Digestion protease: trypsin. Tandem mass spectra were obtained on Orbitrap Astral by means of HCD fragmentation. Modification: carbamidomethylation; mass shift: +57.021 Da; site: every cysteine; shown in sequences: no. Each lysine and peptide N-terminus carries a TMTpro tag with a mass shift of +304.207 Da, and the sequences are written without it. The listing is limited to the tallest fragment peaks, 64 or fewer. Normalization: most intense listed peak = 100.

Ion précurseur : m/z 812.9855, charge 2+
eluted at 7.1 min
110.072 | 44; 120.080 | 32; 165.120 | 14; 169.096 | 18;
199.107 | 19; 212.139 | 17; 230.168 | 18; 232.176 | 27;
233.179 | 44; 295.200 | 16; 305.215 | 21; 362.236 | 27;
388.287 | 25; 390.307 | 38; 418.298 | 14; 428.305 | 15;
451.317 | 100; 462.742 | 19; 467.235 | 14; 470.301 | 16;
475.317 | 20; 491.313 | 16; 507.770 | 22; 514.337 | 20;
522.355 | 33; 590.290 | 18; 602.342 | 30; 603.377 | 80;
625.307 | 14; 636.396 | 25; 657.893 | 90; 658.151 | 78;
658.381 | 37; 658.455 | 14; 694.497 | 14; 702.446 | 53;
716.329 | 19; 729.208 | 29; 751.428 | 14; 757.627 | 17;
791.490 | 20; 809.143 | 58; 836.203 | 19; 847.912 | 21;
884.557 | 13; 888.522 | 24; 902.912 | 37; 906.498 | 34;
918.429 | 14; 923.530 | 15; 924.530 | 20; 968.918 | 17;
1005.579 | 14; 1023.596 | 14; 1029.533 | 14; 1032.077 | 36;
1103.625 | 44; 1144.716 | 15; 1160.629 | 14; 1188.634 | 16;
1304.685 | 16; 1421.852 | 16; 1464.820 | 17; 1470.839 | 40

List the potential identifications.
GIQVWTNAK (prob. 99%)

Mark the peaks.
451.32 [y1] | 603.38 [b3] | 702.45 [b4] | 1103.63 [b7] | 906.50 [y5-NH3] | 522.36 [y2] | 362.24 [b1] | 636.40 [y3] | 888.52 [b5] | 305.22 [cleaved tag] | 475.32 [b2] | 923.53 [y5] | 1005.58 [y6-NH3]

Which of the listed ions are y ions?
y1, y2, y3 and y5.

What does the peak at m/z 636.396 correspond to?
m/z 636.396 represents y3, namely the last 3 residues (NAK), charge 1+.